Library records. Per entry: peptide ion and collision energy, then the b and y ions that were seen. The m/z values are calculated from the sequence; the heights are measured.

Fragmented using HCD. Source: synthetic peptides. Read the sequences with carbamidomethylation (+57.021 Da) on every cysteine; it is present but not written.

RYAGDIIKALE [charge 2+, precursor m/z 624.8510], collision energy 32
148.060 8 y1
261.145 10 y2
332.182 3 y3
459.264 4 b8++
460.277 17 y4
494.782 77 b9++
551.324 26 b10++
563.257 40 b5
573.361 2 y5
676.341 47 b6
686.445 1 y6
789.425 100 b7
917.520 33 b8
988.557 9 b9

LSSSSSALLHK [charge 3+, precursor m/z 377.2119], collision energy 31
147.113 21 y1
201.123 19 b2
255.674 4 y4++
284.172 100 y2
291.192 3 y5++
334.708 8 y6++
378.224 13 y7++
397.256 44 y3
421.740 14 y8++
465.256 7 y9++
508.772 4 y10++
510.340 32 y4
581.377 35 y5
620.289 2 b7
668.409 49 y6
755.441 47 y7
842.473 35 y8
929.505 3 y9

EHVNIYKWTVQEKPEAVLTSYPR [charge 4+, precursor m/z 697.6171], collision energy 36
175.119 8 y1
267.109 61 b2
272.172 13 y2
366.177 30 b3
391.201 6 b9+++
435.235 14 y3
480.220 14 b4
522.267 45 y4
593.304 30 b5
623.315 100 y5
630.851 8 y11++
736.399 68 y6
808.936 8 y14++
835.467 18 y7
859.460 11 y15++
906.504 26 y8
952.499 8 y16++
1016.547 7 y17++
1035.547 15 y9
1132.600 74 y10
1133.597 46 b19++
1389.737 11 y12

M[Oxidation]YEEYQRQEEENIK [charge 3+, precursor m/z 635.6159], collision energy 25
147.113 4 y1
311.106 16 b2
374.240 2 y3
440.149 9 b3
503.282 2 y4
508.711 2 b7++
523.267 11 y8++
569.191 3 b4
587.297 13 y9++
632.325 6 y5
637.261 2 b9++
668.828 26 y10++
733.350 46 y11++
761.368 4 y6
766.304 2 b11++
797.871 100 y12++
823.325 3 b12++
879.402 28 y13++
889.426 3 y7

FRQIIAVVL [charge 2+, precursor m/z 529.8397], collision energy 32
132.102 11 y1
231.170 26 y2
304.177 1 b2
329.705 2 b5++
365.224 7 b6++
414.758 2 b7++
432.235 2 b3
545.319 6 b4
658.404 11 b5
729.441 66 b6
828.509 100 b7
927.577 15 b8

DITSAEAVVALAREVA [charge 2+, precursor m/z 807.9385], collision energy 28
189.123 12 y2
229.118 33 b2
318.166 3 y3
330.166 21 b3
417.198 5 b4
474.267 34 y4
488.235 11 b5
545.304 49 y5
617.278 21 b6
649.359 9 b13++
658.388 44 y6
688.315 40 b7
713.880 5 b14++
729.425 79 y7
787.383 33 b8
828.494 100 y8
886.452 17 b9
927.562 53 y9
957.489 16 b10
998.599 52 y10
1070.573 6 b11
1127.642 49 y11
1141.610 4 b12
1198.679 22 y12
1285.711 21 y13
1297.711 14 b13
1386.759 12 y14
1426.754 20 b14

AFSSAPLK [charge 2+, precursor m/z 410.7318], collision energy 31
147.113 23 y1
219.113 18 b2
260.197 7 y2
357.250 62 y3
375.213 3 y7++
428.287 13 y4
515.319 16 y5
602.351 100 y6
749.419 7 y7

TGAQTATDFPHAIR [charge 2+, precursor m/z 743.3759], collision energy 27
159.076 16 b2
175.119 18 y1
230.114 28 b3
288.203 13 y2
358.172 31 b4
359.240 18 y3
459.220 13 b5
478.751 2 y8++
496.299 9 y4
514.270 2 y9++
530.257 12 b6
564.793 6 y10++
593.352 80 y5
628.823 15 y11++
631.305 2 b7
664.341 13 y12++
692.852 7 y13++
740.420 76 y6
746.332 10 b8
855.447 46 y7
893.400 8 b9
956.495 93 y8
1027.532 95 y9
1127.512 6 b11
1128.580 100 y10
1198.549 7 b12
1256.638 10 y11
1311.633 10 b13

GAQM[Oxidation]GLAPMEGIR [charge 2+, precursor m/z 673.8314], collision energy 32
129.066 9 b2
175.119 11 y1
257.124 20 b3
288.203 2 y2
345.224 15 y3
351.684 3 y6++
387.202 2 y7++
404.160 9 b4
474.267 5 y4
574.265 4 b6
605.308 3 y5
609.802 1 y11++
645.302 4 b7
702.360 100 y6
773.397 70 y7
886.482 13 y8
943.503 52 y9
1090.538 13 y10